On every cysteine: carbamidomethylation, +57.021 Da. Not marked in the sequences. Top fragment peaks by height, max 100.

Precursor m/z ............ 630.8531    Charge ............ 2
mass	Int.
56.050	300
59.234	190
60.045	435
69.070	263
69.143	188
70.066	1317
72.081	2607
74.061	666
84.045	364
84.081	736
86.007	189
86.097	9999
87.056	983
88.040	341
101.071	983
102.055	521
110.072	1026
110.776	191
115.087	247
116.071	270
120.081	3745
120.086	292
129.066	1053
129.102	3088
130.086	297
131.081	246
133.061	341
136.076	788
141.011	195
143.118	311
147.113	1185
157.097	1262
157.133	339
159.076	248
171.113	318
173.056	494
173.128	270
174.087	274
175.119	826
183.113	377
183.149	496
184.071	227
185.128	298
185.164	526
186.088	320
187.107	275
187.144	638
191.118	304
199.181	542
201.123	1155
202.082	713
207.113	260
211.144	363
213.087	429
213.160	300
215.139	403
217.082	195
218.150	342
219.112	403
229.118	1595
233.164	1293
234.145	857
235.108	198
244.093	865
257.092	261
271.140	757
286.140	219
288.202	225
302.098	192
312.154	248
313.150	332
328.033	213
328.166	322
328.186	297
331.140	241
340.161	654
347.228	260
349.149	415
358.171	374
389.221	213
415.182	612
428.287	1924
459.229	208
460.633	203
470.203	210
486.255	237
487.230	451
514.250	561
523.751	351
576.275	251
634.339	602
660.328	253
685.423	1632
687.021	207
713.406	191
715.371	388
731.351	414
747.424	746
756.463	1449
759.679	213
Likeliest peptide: GVNSFAGSLPLAK
Estimated confidence: 99%
Next best: none found
Chemical formula: C57H93N15O17; Theoretical neutral mass: 1259.6874 Da; Precursor mass error: +3.4 ppm; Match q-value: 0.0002; Protein: Lysophospholipase (CNAG_03786, J9VGL9); Position in protein: 293-305; Observed mass: 1259.692 Da
Fragment annotation: {"60.045": "immonium S", "70.066": "immonium P", "72.081": "immonium V", "84.081": "immonium K-NH3", "86.097": "immonium L/I", "87.056": "immonium N", "101.071": "internal AG-CO", "120.081": "immonium F", "129.066": "internal AG", "129.102": "a2", "130.086": "y1-NH3", "147.113": "y1", "157.097": "b2", "157.133": "internal LA-CO", "174.087": "internal NS-CO", "183.149": "internal LP-CO", "184.071": "internal NS-H2O", "185.128": "internal LA", "191.118": "internal FA-CO", "201.123": "y2-NH3", "202.082": "internal NS", "207.113": "internal SF-CO", "211.144": "internal LP", "218.150": "y2", "219.112": "internal FA", "235.108": "internal SF", "271.140": "b3", "331.140": "internal NSF-H2O", "340.161": "b4-H2O", "349.149": "internal NSF", "358.171": "b4", "428.287": "y4", "487.230": "b5-H2O", "576.275": "b6", "685.423": "y7", "756.463": "y8"}

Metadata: This one is from Cryptococcus neoformans VNI. Conditions of this sample: strain: clinical isolate 2807 (VNI); material: cytoplasmic protein extract of yeast cells; medium: minimal medium. Protease for the digest: trypsin. Instrument: Q Exactive HF.